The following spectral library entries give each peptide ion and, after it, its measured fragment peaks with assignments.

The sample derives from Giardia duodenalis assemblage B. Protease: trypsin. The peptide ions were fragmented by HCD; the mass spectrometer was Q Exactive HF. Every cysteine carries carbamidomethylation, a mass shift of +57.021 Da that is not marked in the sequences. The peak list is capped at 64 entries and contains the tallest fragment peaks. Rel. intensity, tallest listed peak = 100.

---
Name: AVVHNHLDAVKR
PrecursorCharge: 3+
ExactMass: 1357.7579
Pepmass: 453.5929
mz: [102.0553, 104.0532, 110.0716, 129.1024, 130.0862, 133.0429, 136.0758, 143.1180, 147.1128, 157.0974, 157.1337, 159.0918, 169.0606, 170.0604, 171.1129, 175.1193, 185.0923, 187.0715, 187.0894, 187.1442, 203.1217, 204.0798, 215.0851, 216.1354, 217.0808, 230.1127, 232.1116, 237.1357, 240.1351, 245.0771, 252.1086, 260.1065, 272.1730, 300.1006, 302.3449, 304.1618, 318.1137, 319.1970, 322.1882, 363.8695, 371.1731, 396.8931, 410.7026, 444.7269, 472.2145, 473.3219, 476.7703, 489.2416, 514.2517, 536.7751, 545.2986, 551.3281, 588.3130, 594.8323, 616.3411, 647.3732, 649.3022, 674.3789, 675.3754, 701.4302, 703.3708, 719.3541, 838.4924, 952.5237]
height: [9, 25, 23, 40, 13, 16, 47, 40, 21, 6, 6, 12, 8, 11, 16, 39, 9, 10, 6, 7, 10, 10, 7, 23, 6, 6, 56, 12, 10, 9, 10, 10, 6, 15, 10, 6, 8, 7, 7, 6, 8, 10, 10, 15, 7, 12, 8, 100, 9, 6, 25, 10, 37, 20, 8, 38, 7, 7, 10, 8, 6, 9, 7, 9]
annotation: [null, null, "immonium H", null, null, null, null, "a2", null, null, null, null, null, null, "b2", "y1", null, null, null, null, null, null, null, null, null, null, null, null, null, null, null, null, null, null, null, null, null, null, null, "y9+++", null, "y10+++", null, null, null, "y4", "y8++", null, null, null, "y9++", null, null, "y10++", null, null, null, null, null, "y6", null, null, "y7", "y8"]
Estimated confidence: secure, 99%

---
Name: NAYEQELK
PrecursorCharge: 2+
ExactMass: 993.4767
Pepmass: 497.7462
mz: [70.0659, 72.0815, 74.0608, 84.0450, 84.0815, 86.0971, 87.0561, 88.0400, 101.0715, 102.0554, 104.0532, 110.0715, 113.0715, 120.0813, 129.0658, 129.1024, 130.0867, 136.0757, 141.0659, 142.1229, 145.0969, 147.1129, 157.1340, 158.0923, 159.0767, 170.0920, 175.1192, 185.1295, 186.0876, 187.0714, 187.1442, 199.1807, 204.1343, 215.1396, 218.0958, 226.1187, 235.1433, 242.1489, 244.1288, 246.0913, 249.1602, 258.1084, 260.1976, 272.1712, 276.1672, 277.1550, 302.3431, 303.1778, 387.2007, 404.2254, 432.2192, 457.2846, 474.2202, 533.2682, 587.2941, 604.3010, 646.3423, 662.3081, 717.3844, 731.3941, 791.3459, 809.4048, 904.4371, 1033.4823]
height: [8, 14, 8, 18, 26, 100, 8, 12, 9, 23, 9, 11, 5, 4, 4, 43, 7, 52, 10, 6, 5, 11, 4, 20, 6, 10, 18, 3, 9, 6, 10, 4, 7, 7, 7, 4, 10, 3, 6, 5, 10, 3, 6, 32, 4, 5, 8, 4, 3, 8, 6, 3, 3, 6, 4, 4, 7, 10, 4, 7, 6, 7, 7, 4]
annotation: [null, null, null, "immonium E-H2O", "immonium K-NH3", "immonium L/I", "a1", null, "immonium Q", "immonium E", null, null, null, null, null, "y1-H2O", "y1-NH3", "immonium Y", null, null, null, "y1", null, "a2", null, null, null, null, "b2", null, null, null, null, null, null, null, null, null, null, null, null, null, "y2", null, null, null, null, null, null, null, null, null, null, null, null, null, "y5", null, null, null, null, "y6", null, null]
Estimated confidence: secure, 98%

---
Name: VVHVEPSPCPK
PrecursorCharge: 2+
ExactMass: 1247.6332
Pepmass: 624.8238
mz: [101.0713, 110.0715, 129.1022, 130.0865, 136.0758, 147.1125, 167.0555, 171.1127, 171.1493, 175.1190, 183.1486, 186.0870, 186.1234, 199.1797, 204.1341, 209.1392, 211.1447, 212.1026, 216.2309, 221.0837, 223.1078, 225.0425, 226.1549, 237.1347, 239.0944, 240.1340, 244.1656, 258.1441, 295.1034, 299.0615, 336.2021, 340.1881, 348.1646, 367.1969, 369.1217, 375.2025, 379.1617, 393.2110, 403.2016, 410.2175, 435.2698, 454.2290, 478.2291, 478.7299, 479.2350, 501.2460, 525.2670, 525.7555, 560.2678, 561.2470, 564.3178, 606.3225, 607.3094, 615.7940, 617.2819, 685.3326, 746.3227, 747.3261, 796.3641, 814.3795, 913.4438, 957.4623, 1023.4324, 1050.5067]
height: [8, 58, 56, 10, 23, 29, 12, 19, 12, 30, 20, 14, 16, 13, 69, 18, 14, 15, 17, 14, 10, 25, 9, 27, 53, 23, 35, 39, 24, 17, 60, 8, 11, 59, 12, 16, 10, 13, 16, 100, 13, 76, 8, 12, 35, 17, 22, 65, 14, 10, 11, 17, 8, 16, 16, 44, 13, 21, 20, 30, 30, 8, 10, 11]
annotation: [null, "immonium H", "y1-H2O", "y1-NH3", null, "y1", null, null, "a2", null, null, null, null, null, null, null, null, null, null, null, null, null, "y2-H2O", null, null, null, "y2", null, null, null, "b3", null, null, null, null, null, null, null, null, null, "b4", null, null, null, null, "y4", null, "y9++", null, null, "b5", null, null, null, null, "y6", null, null, "y7-H2O", "y7", "y8", null, null, "y9"]
Estimated confidence: secure, 99%

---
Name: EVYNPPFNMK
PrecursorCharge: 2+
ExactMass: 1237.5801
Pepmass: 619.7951
mz: [86.0970, 87.0561, 101.0715, 102.0551, 104.0531, 110.0714, 120.0809, 127.0871, 129.1025, 130.0870, 133.0432, 136.0756, 141.1015, 147.1130, 169.0974, 173.0925, 173.1287, 175.1189, 183.1127, 186.1235, 201.1232, 201.1444, 204.1344, 211.1079, 214.1185, 215.1407, 229.1178, 233.0921, 245.1309, 250.1189, 261.0870, 278.1137, 284.1240, 286.1743, 302.3260, 310.1749, 343.1602, 346.1812, 367.1874, 374.1715, 389.2509, 392.1926, 443.1923, 456.2228, 488.3199, 539.2610, 587.2597, 601.2852, 605.2761, 610.8061, 636.3182, 686.3649, 715.3591, 716.3447, 733.3689, 781.3993, 782.4076, 787.4662, 838.4404, 847.4059, 895.5092, 950.5284, 1010.4778, 1024.5289]
height: [42, 4, 8, 12, 6, 15, 10, 4, 21, 5, 8, 100, 4, 11, 6, 5, 4, 11, 17, 38, 58, 4, 3, 8, 20, 4, 25, 15, 5, 6, 5, 20, 4, 6, 13, 6, 12, 4, 21, 6, 4, 4, 6, 5, 4, 5, 5, 5, 9, 14, 20, 4, 7, 7, 93, 7, 8, 7, 4, 9, 6, 9, 6, 10]
annotation: [null, "immonium N", null, "a1", "immonium M", null, "immonium F", null, "y1-H2O", "y1-NH3", null, "immonium Y", null, "y1", null, null, null, null, null, null, "a2", null, null, "b2-H2O", null, null, "b2", null, null, "int(YN-CO)", null, "int(YN)", null, null, null, null, null, null, "y6++", "b3-H2O", null, "y3", null, "int(NPPF)", null, "y4", "int(PPFNM)", null, null, null, "y5", null, null, "y6-NH3", "y6", null, null, null, null, "b7", null, null, "y8", null]
Estimated confidence: secure, 99%

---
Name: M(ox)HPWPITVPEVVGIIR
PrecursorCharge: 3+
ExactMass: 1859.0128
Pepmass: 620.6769
mz: [129.1025, 130.0653, 130.0864, 133.0431, 136.0759, 147.1129, 157.1333, 159.0917, 173.1291, 175.1196, 183.1130, 183.1496, 185.1290, 187.0714, 187.1439, 199.1077, 199.1804, 201.1235, 211.1082, 211.1443, 215.1394, 216.7801, 216.8077, 216.8274, 227.1024, 227.1748, 228.1345, 229.1182, 230.1128, 249.1590, 258.1096, 283.1425, 288.2021, 294.1802, 302.3329, 319.1490, 325.1857, 326.1713, 343.1974, 371.1931, 386.1496, 391.1616, 441.7759, 458.3080, 507.2888, 507.7785, 557.3775, 561.3006, 568.2311, 639.3361, 656.4481, 692.3402, 757.4499, 778.3730, 785.4872, 803.4283, 861.4086, 870.5412, 879.4210, 882.5412, 916.5127, 960.4695, 978.4910, 1013.5698]
height: [38, 14, 14, 21, 61, 25, 17, 17, 12, 35, 20, 30, 12, 10, 30, 22, 25, 24, 15, 16, 16, 26, 21, 13, 53, 14, 34, 14, 27, 11, 28, 13, 30, 16, 21, 12, 11, 15, 15, 14, 11, 17, 41, 22, 45, 11, 32, 20, 20, 11, 40, 18, 13, 15, 20, 31, 43, 27, 15, 100, 12, 16, 13, 48]
annotation: [null, null, null, null, null, null, null, "immonium W", null, "y1", null, null, null, null, null, null, null, null, null, null, null, null, null, null, null, null, null, null, null, null, null, null, "y2", null, null, null, null, "int(VPE)", null, null, null, null, "y8++", "y4", null, null, "y5", null, "b4", null, "y6", null, null, "b6", "y7", null, "b7-H2O", null, "b7", "y8", null, "b8-H2O", "b8", null]
Estimated confidence: secure, 98%

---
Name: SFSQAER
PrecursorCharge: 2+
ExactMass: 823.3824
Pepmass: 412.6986
mz: [60.0453, 65.5857, 70.0295, 70.0658, 72.0813, 84.0451, 84.0814, 86.0971, 87.0559, 101.0714, 105.0662, 110.0719, 120.0811, 129.1022, 136.0757, 158.0920, 162.0912, 175.1192, 204.0812, 207.1128, 216.0979, 235.1077, 263.6158, 269.1240, 287.1353, 302.3273, 304.1626, 358.1719, 360.1759, 375.1978, 395.1810, 403.6908, 486.2323, 503.2569, 530.2650, 572.2783, 573.2653, 590.2896, 590.4011, 600.2711]
height: [5, 2, 1, 1, 3, 1, 2, 3, 5, 1, 2, 3, 19, 2, 2, 2, 5, 11, 1, 100, 4, 13, 3, 1, 3, 4, 3, 2, 2, 11, 2, 1, 3, 7, 1, 2, 1, 49, 1, 1]
annotation: ["a1", null, null, null, null, "immonium E-H2O", null, null, null, "immonium Q", null, null, "immonium F", null, null, "y1-NH3", null, "y1", null, "a2", "int(SQ)", "b2", null, null, "y2-NH3", null, "y2", "y3-NH3", "y6-H2O++", "y3", null, "precursor-H2O++", "y4-NH3", "y4", null, "y5-H2O", "y5-NH3", "y5", null, null]
Estimated confidence: secure, 99%